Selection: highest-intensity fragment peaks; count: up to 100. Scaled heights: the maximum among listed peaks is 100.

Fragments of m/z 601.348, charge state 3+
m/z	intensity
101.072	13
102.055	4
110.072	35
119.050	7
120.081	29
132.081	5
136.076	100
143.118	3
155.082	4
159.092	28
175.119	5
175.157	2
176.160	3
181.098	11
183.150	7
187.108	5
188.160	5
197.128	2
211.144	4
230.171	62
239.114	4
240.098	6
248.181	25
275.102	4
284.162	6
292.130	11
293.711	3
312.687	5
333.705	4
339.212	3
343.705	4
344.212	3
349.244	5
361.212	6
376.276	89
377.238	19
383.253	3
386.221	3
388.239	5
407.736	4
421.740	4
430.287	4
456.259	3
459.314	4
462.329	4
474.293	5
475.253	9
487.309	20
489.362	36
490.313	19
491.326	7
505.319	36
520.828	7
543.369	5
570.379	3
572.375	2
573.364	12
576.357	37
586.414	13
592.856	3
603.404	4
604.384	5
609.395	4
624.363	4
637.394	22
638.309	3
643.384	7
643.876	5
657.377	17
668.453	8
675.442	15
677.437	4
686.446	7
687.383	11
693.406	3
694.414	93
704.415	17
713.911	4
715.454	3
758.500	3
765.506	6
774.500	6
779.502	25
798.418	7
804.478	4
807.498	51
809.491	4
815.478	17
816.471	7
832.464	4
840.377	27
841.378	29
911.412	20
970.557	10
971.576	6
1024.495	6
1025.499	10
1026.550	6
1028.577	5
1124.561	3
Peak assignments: 376.276 (y1), 505.319 (y2), 576.357 (y3), 704.415 (y4), 377.238 (b1), 637.394 (b3), 694.414 (b4), 807.498 (b5), 970.557 (b6), 487.309 (y2-H2O), 687.383 (y4-NH3), 343.705 (y4-H2O++), 407.736 (y5-H2O++), 349.244 (a1), 462.329 (a2), 609.395 (a3), 779.502 (a5), 292.130 (internal YQ), 101.072 (immonium Q), 102.055 (immonium E), 120.081 (immonium F), 136.076 (immonium Y), 230.171 (intact tag)
Ranking:
1. [+229.1629]-FLFGIYQQAEK[+229.1629] | confident, 99%
Modified residues: a TMT 6/10/11-plex tag on the N-terminus and a TMT 6/10/11-plex tag on K11 | Calculated monoisotopic mass: 1801.0180 Da | Explained intensity: 52% | Bond coverage: 9 of 10 | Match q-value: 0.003 | Protein: Lysosomal acid phosphatase (ACP2, P11117) | Measured neutral mass: 1801.022 Da | Order not fixed by the main ion series: L2-F3
Probably co-isolated: [+229.1629]-MNYSDAIVWLK[+229.1629]/3 at m/z 600.00, with 475.253 (b2), 489.362 (y2), 675.442 (y3), 840.377 (b5), 911.412 (b6), 1024.495 (b7)

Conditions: Sampled organism(s): Homo sapiens. Conditions of this sample: run type: fraction series; material: synovial tissue; mixed groups: rheumatoid arthritis pools and osteoarthritis pools; extract: high pH reversed-phase peptide fraction. Proteins were cut into peptides with trypsin. Acquisition details: instrument Q Exactive, fragmentation HCD.